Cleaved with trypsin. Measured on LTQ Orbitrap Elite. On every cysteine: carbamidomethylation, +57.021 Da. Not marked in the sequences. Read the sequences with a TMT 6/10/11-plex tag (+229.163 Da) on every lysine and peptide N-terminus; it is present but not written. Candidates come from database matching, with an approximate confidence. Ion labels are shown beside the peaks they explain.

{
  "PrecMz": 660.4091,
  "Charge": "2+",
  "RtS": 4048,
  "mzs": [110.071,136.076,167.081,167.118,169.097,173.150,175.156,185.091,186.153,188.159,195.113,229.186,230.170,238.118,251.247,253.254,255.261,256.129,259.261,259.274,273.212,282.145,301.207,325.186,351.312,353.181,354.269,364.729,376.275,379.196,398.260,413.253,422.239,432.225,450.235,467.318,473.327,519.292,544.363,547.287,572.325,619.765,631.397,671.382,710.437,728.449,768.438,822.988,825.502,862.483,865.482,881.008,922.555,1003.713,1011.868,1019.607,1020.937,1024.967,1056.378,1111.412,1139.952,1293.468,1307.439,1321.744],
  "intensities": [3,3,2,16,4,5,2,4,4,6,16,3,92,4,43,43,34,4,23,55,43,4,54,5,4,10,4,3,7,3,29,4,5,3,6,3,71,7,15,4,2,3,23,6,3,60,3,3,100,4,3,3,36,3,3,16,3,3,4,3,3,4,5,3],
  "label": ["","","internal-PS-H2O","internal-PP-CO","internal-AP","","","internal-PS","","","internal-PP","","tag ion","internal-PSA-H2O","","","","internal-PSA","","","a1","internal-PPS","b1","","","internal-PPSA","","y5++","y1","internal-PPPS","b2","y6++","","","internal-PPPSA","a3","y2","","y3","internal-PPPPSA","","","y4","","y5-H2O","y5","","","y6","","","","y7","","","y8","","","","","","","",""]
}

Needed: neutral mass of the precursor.
1318.804 Da, obtained as 2 × (m/z − 1.00728).

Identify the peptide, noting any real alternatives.
1. APPPPSAPK	0.99

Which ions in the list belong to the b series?
b1 and b2.

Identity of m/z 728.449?
Peak m/z 728.449 -> y5: the last 5 residues (PSAPK), charge 1+.

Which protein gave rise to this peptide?
LIM domain-binding protein 3 (MGAL_10B062920, A0A8B6DNG4), residues 222 to 230.